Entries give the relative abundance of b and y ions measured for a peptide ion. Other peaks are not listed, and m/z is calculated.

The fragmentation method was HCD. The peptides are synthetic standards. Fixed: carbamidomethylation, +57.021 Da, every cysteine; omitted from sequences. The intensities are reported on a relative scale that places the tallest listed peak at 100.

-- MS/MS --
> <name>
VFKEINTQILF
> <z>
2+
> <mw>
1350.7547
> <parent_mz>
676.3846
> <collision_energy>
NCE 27
166.086   32 = y1,
247.144   12 = b2,
279.170   71 = y2,
375.239   6 = b3,
392.254   4 = y3,
416.732   4 = b7^2,
480.761   55 = b8^2,
504.282   11 = b4,
520.313   2 = y4,
537.303   27 = b9^2,
593.845   2 = b10^2,
617.366   25 = b5,
731.409   13 = b6,
735.404   2 = y6,
832.456   10 = b7,
960.515   87 = b8,
1073.599   100 = b9,
1105.625   9 = y9,
1186.683   12 = b10,
1252.694   2 = y10

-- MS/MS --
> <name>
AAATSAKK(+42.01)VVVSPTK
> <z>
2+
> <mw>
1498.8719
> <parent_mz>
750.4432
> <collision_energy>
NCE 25
143.081   6 = b2,
147.113   16 = y1,
214.119   7 = b3,
315.166   14 = b4,
345.213   76 = y3,
402.198   4 = b5,
432.245   100 = y4,
473.235   8 = b6,
485.290   6 = b10^2,
531.314   22 = y5,
593.364   19 = y11^2,
601.330   8 = b7,
630.382   29 = y6,
643.888   50 = y12^2,
679.406   58 = y13^2,
714.925   18 = y14^2,
729.451   27 = y7,
771.436   23 = b8,
870.504   33 = b9,
899.556   42 = y8,
969.573   39 = b10,
1027.651   31 = y9,
1068.641   75 = b11,
1098.688   25 = y10,
1155.673   51 = b12,
1185.720   34 = y11,
1286.768   6 = y12

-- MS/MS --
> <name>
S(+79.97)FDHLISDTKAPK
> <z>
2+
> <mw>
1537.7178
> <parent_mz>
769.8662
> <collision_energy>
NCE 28
147.113   8 = y1,
244.166   100 = y2,
315.203   28 = y3,
544.345   27 = y5,
555.319   61 = y10^2,
567.160   6 = b4,
612.833   17 = y11^2,
659.372   6 = y6,
680.244   14 = b5,
686.367   14 = y12^2,
746.404   33 = y7,
793.328   11 = b6,
859.488   42 = y8,
972.572   17 = y9,
995.387   9 = b8,
1109.631   7 = y10,
1295.567   13 = b11

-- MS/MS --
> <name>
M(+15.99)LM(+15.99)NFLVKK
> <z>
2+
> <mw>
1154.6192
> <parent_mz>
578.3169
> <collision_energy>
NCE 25
147.113   61 = y1,
261.127   44 = b2,
275.208   100 = y2,
374.276   29 = y3,
408.162   18 = b3,
448.257   15 = y7^2,
487.360   16 = y4,
504.799   17 = y8^2,
522.205   8 = b4,
634.429   15 = y5,
669.273   30 = b5,
748.472   46 = y6,
782.358   31 = b6,
881.426   34 = b7,
895.507   88 = y7,
1008.591   14 = y8,
1009.521   4 = b8